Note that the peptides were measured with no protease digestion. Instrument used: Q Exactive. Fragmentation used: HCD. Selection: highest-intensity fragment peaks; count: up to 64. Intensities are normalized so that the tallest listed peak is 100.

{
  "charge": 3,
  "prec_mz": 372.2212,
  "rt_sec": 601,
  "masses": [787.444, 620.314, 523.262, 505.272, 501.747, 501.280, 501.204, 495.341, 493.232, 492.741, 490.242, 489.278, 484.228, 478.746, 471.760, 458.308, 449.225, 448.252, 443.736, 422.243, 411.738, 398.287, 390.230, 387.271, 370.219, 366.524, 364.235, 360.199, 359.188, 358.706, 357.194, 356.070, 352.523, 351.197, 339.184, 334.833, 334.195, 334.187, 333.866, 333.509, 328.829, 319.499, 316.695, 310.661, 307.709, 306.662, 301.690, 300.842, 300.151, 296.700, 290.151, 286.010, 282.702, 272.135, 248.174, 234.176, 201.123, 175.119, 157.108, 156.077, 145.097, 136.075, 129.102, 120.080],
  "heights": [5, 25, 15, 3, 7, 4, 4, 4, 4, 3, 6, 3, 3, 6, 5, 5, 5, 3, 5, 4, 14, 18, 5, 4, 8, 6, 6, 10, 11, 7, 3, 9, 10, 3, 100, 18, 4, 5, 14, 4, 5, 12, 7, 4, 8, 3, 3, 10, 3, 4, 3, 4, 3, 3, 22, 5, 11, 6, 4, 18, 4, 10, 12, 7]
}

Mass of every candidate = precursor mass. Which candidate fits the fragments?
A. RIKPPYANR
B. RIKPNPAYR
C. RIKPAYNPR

A = RIKPPYANR. Looking at matched b and y ions, we get 10 for A, 7 for B and 8 for C.

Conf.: confident, 99%
Assignments: y1 (175.119), y3 (360.199), y4 (523.262), y5 (620.314), y5^2 (310.661), y6^2 (359.188), b3 (398.287), b4 (495.341), b4^2 (248.174), b5^2 (296.700), y1-18 (157.108), y2-17 (272.135), immonium Y (136.075)